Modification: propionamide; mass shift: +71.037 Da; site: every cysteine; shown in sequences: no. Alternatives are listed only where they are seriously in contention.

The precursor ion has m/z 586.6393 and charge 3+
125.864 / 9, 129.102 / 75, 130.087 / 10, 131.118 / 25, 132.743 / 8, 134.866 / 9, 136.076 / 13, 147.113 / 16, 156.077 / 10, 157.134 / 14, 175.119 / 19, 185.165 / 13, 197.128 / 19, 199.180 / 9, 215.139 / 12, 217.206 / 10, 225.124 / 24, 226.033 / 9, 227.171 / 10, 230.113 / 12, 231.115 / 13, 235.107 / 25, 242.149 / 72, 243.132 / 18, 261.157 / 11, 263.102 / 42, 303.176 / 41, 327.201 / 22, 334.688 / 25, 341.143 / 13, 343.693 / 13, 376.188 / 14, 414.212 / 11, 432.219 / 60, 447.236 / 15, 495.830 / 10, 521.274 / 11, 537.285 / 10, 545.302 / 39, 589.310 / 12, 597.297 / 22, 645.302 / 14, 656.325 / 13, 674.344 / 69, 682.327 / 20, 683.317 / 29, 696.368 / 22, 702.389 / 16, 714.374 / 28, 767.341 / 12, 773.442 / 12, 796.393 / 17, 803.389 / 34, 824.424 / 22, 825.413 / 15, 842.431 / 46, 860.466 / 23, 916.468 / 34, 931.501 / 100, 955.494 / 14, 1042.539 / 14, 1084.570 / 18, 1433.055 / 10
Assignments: 175.119 y1 | 303.176 y3 | 432.219 y4 | 545.302 y5 | 674.344 y6 | 803.389 y7 | 916.468 y8 | 714.374 b6 | 842.431 b7 | 1084.570 b9 | 414.212 y4-H2O | 597.297 b5-H2O | 696.368 b6-H2O | 824.424 b7-H2O | 825.413 b7-NH3
Peptide: ESLREVQLEELEAGR
Reliability: 0.98
Competing matches: none
Explained intensity: 34% | Protein match: Galactokinase (GALK1, A6H768) | Residues: 253-267 | Precursor neutral mass: 1756.896 Da

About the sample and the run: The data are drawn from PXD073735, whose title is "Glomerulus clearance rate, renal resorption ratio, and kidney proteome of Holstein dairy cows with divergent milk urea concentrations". Sample species: Bos taurus. The sample: strain: German Holstein; material: kidney cortex and medulla; medium: total mixed ration, 15% crude protein. The protease used was trypsin. Spectra from Q Exactive HF.